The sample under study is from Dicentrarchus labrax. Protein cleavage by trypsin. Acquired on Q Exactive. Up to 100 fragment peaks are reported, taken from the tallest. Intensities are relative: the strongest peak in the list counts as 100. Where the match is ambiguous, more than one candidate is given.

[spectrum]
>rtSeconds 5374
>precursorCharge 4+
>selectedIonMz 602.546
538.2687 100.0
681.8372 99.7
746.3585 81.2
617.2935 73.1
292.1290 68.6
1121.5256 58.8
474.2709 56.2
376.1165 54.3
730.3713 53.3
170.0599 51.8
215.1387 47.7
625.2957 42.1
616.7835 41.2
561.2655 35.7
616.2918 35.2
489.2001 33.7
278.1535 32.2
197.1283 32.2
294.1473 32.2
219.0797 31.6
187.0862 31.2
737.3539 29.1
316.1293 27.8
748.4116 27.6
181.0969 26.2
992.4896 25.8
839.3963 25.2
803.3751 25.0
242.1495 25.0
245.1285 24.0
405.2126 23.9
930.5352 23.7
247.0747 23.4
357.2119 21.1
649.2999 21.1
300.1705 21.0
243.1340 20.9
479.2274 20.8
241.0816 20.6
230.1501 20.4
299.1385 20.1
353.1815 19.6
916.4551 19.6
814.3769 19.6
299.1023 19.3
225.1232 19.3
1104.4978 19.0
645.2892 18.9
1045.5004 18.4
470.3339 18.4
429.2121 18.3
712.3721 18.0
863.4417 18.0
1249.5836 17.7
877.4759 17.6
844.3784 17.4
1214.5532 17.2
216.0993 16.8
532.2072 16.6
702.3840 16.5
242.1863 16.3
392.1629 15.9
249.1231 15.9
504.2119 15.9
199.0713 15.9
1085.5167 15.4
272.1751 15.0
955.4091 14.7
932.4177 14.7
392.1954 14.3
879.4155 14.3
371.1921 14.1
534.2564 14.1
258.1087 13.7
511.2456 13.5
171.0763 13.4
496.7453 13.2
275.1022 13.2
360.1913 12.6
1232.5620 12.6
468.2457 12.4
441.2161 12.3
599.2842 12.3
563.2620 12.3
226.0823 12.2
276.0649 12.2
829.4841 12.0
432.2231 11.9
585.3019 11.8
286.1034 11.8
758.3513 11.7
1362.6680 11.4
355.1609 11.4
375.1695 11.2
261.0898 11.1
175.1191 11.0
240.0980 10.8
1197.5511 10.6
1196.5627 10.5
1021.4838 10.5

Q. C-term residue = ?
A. Lysine, i.e. K.

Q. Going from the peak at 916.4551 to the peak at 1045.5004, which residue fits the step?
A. Gap: 129.0453 | Match: glutamate (E) | Residue mass: 129.0426

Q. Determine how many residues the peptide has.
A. Length: 19 residues.

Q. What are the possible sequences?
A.
1) IKDMELWELQEEDRISNMK	high

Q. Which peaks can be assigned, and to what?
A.
- b2+, 242.19
- y2+, 278.15
- int. ELQ-H2O, 353.18
- b3+, 357.21
- int. ELQ, 371.19
- y3-NH3+, 375.17
- int. DME, 376.12
- y3+, 392.20
- int. ELW, 429.21
- y7++, 432.22
- y4+, 479.23
- int. DMEL, 489.20
- y8++, 496.75
- int. KDME, 504.21
- y9++, 561.27
- b5-H2O+, 599.28
- y10-H2O++, 616.29
- y10-NH3++, 616.78
- b5+, 617.29
- y10++, 625.30
- y11++, 681.84
- b6-H2O+, 712.37
- y12-H2O++, 737.35
- y12++, 746.36
- y6+, 748.41
- y13++, 839.40
- y7+, 863.44
- b7+, 916.46
- y8+, 992.49
- b8+, 1045.50
- y9-NH3+, 1104.50
- y9+, 1121.53
- y10-NH3+, 1232.56
- y10+, 1249.58
- y11+, 1362.67
Looks chimeric with: YQLESQENFEPFM[Oxidation]K [z=3] - b2+ 292.13, y2+ 294.15, b3+ 405.21, y3+ 441.22, b4+ 534.26, y4+ 538.27, y6+ 814.38